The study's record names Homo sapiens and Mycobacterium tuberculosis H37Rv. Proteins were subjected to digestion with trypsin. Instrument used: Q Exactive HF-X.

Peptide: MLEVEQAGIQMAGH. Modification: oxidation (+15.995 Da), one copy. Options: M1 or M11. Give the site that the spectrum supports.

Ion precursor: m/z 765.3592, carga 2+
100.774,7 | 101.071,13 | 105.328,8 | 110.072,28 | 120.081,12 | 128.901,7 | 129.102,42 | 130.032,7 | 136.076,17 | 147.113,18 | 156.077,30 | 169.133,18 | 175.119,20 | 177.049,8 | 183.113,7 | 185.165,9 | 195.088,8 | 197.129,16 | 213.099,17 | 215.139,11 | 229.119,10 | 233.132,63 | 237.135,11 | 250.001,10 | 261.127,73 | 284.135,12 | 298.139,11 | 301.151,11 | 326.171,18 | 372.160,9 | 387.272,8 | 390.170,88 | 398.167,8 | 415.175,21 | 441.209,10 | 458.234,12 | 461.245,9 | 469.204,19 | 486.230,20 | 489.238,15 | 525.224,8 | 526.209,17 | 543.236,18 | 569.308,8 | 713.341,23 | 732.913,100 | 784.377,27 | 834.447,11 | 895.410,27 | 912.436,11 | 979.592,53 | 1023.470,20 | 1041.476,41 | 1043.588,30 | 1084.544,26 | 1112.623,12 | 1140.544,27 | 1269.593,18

The modification resides on M1; written in full, M[Oxidation]LEVEQAGIQMAGH. When tested against b2 at 261.127, b3 at 390.170 and y10 at 1041.476, the placement at M1 holds and the placement at M11 does not.

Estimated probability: 0.99
Annotated peaks:
390.170	b3
261.127	b2
233.132	a2
1041.476	y10
156.077	y1
110.072	imm. H
784.377	y8
1140.544	y11
895.410	y9-NH3
713.341	y7
415.175	y4
1023.470	y10-H2O
543.236	y5
326.171	b3-CH4SO
1269.593	y12
213.099	y2
526.209	y5-NH3
197.129	b2-CH4SO
489.238	b4
101.071	imm. Q
284.135	y3
912.436	y9
229.119	EV internal
372.160	b3-H2O
461.245	a4
195.088	y2-H2O